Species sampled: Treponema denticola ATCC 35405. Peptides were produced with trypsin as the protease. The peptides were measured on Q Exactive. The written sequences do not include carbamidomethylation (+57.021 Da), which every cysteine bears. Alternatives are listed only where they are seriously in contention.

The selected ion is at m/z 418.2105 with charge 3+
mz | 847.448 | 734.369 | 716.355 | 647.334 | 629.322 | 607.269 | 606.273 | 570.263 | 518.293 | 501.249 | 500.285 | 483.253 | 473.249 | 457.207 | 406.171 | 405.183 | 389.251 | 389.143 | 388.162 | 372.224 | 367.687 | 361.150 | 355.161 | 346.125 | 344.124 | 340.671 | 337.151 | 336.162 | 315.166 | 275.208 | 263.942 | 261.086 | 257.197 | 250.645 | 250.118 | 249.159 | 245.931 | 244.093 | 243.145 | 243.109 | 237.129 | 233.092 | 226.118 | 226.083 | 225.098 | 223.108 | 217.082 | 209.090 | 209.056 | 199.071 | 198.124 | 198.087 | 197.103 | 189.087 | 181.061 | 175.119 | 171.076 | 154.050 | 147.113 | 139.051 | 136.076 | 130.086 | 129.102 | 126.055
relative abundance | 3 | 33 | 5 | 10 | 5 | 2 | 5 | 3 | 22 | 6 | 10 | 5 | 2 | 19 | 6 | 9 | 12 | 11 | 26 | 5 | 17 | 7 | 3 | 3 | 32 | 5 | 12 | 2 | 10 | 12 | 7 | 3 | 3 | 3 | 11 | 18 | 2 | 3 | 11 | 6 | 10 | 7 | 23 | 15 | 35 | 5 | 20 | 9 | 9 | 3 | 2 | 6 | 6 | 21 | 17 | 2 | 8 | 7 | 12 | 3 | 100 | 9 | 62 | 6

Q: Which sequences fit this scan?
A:
1. QNYISEENKK (confidence 0.99)

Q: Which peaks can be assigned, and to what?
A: 129.102 y1-H2O | 130.086 y1-NH3 | 136.076 imm. Y | 147.113 y1 | 189.087 internal SE-CO | 199.071 internal SE-H2O | 217.082 internal SE | 225.098 b2-H2O | 226.083 b2-NH3 | 243.109 b2 | 243.145 internal NK | 244.093 internal EN | 250.645 y4-H2O^2 | 257.197 y2-H2O | 275.208 y2 | 315.166 y5-H2O^2 | 346.125 internal SEE | 367.687 y6^2 | 372.224 y3-NH3 | 388.162 b3-H2O | 389.143 b3-NH3 | 389.251 y3 | 406.171 b3 | 500.285 y4-H2O | 501.249 b4-H2O | 518.293 y4 | 629.322 y5-H2O | 647.334 y5 | 716.355 y6-H2O | 734.369 y6 | 847.448 y7